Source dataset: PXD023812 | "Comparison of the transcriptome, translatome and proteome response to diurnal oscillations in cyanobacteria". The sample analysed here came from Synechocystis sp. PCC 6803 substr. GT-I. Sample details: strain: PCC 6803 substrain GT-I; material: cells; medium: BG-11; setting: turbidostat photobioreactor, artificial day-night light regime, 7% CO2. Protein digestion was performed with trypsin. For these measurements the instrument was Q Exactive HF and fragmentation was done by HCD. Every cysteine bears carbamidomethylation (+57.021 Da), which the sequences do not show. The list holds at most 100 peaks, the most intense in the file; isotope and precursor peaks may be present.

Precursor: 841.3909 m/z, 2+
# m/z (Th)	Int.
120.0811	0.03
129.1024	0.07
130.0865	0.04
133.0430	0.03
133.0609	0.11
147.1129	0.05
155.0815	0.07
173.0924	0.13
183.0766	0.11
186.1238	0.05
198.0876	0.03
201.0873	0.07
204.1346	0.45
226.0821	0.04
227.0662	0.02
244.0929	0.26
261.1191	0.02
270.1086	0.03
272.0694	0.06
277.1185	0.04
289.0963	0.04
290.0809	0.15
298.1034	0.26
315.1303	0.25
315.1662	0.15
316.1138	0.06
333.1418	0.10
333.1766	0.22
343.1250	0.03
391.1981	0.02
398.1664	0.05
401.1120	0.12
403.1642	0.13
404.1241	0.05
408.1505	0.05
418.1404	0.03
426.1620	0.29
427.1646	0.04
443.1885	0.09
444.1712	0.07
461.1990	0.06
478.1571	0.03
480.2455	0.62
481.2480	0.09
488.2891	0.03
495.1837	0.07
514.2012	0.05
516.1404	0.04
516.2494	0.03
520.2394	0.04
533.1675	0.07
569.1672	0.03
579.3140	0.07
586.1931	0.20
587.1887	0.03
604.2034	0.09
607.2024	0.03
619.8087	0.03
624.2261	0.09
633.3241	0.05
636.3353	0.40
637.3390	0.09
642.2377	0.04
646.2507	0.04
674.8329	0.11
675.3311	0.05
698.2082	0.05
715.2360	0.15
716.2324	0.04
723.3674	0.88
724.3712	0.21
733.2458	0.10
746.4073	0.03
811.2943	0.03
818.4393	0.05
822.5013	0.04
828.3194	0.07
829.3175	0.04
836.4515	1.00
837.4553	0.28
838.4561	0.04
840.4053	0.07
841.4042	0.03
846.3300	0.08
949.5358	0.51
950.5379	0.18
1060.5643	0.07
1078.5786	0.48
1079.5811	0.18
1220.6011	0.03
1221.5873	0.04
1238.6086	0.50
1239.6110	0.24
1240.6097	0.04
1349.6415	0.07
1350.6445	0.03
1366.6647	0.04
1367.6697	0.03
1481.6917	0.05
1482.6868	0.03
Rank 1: EADQCEILSGVFEGK
P(correct): 99%
PTMs: only the fixed ones
Calculated mass: 1680.7665 Da
Share of listed intensity explained: 86%
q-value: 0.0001
From protein: Chorismate synthase (aroC, P23353)
Protein positions: 60-74
Species: Synechocystis sp.
Stretches of unproven order: E1-A2
Labelled peaks: 120.0811: F immonium, 129.1024: y1-H2O, 130.0865: y1-NH3, 133.0430: C(cam) immonium, 147.1129: y1, 173.0924: a2, 183.0766: b2-H2O, 186.1238: y2-H2O, 201.0873: b2, 204.1346: y2, 244.0929: internal DQ, 272.0694: internal CE-H2O, 277.1185: internal FE, 289.0963: internal QC, 290.0809: internal CE, 298.1034: b3-H2O, 315.1303: internal ADQ, 315.1662: y3-H2O, 316.1138: b3, 333.1766: y3, 391.1981: internal SGVF, 403.1642: internal CEI, 404.1241: internal DQC, 418.1404: internal QCE, 426.1620: b4-H2O, 427.1646: b4-H2O isotope, 444.1712: b4, 480.2455: y4, 481.2480: y4 isotope, 516.2494: internal CEIL, 533.1675: internal DQCE, 579.3140: y5, 586.1931: b5-H2O, 604.2034: b5, 619.8087: y11²⁺, 636.3353: y6, 637.3390: y6 isotope, 674.8329: y12-H2O²⁺, 675.3311: y12-H2O²⁺ isotope, 715.2360: b6-H2O, 723.3674: y7, 724.3712: y7 isotope, 733.2458: b6, 818.4393: y8-H2O, 828.3194: b7-H2O, 829.3175: b7-H2O isotope, 836.4515: y8, 837.4553: y8 isotope, 838.4561: y8 2nd isotope, 846.3300: b7, 949.5358: y9, 950.5379: y9 isotope, 1060.5643: y10-H2O, 1078.5786: y10, 1079.5811: y10 isotope, 1220.6011: y11-H2O, 1221.5873: y11-NH3, 1238.6086: y11, 1239.6110: y11 isotope, 1240.6097: y11 2nd isotope, 1349.6415: y12-NH3, 1350.6445: y12-NH3 isotope, 1366.6647: y12, 1367.6697: y12 isotope, 1481.6917: y13, 1482.6868: y13 isotope